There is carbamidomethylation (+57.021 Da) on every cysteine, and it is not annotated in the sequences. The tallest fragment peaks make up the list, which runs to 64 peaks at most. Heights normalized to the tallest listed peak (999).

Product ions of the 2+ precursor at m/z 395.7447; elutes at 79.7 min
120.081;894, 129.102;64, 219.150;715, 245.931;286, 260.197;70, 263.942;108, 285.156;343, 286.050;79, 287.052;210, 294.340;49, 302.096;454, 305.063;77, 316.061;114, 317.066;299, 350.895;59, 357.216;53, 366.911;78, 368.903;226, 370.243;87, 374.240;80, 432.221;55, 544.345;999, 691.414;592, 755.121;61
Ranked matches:
1. VFGLNLK (75%)
2. VFGINLK (20%)
I/L variants: identical fragment masses.
Neutral mass: 789.475 Da
Fragment matches for the leading candidate: [(544.345, "y5"), (120.081, "Imm-F"), (219.150, "a2"), (691.414, "y6"), (285.156, "int GLN"), (374.240, "y3"), (260.197, "y2"), (129.102, "y1-H2O"), (432.221, "int FGLN"), (357.216, "y3-NH3")]

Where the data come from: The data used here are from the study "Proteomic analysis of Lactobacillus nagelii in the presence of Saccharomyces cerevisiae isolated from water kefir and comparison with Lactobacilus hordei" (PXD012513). Recorded for this sample: organism: Liquorilactobacillus hordei; strain: TMW 1.1822; material: whole culture cells; treatment: none (single culture); time: 10 hour; medium: water kefir medium. Peptides were produced with trypsin as the protease. Spectra from Q Exactive HF, fragmentation method HCD.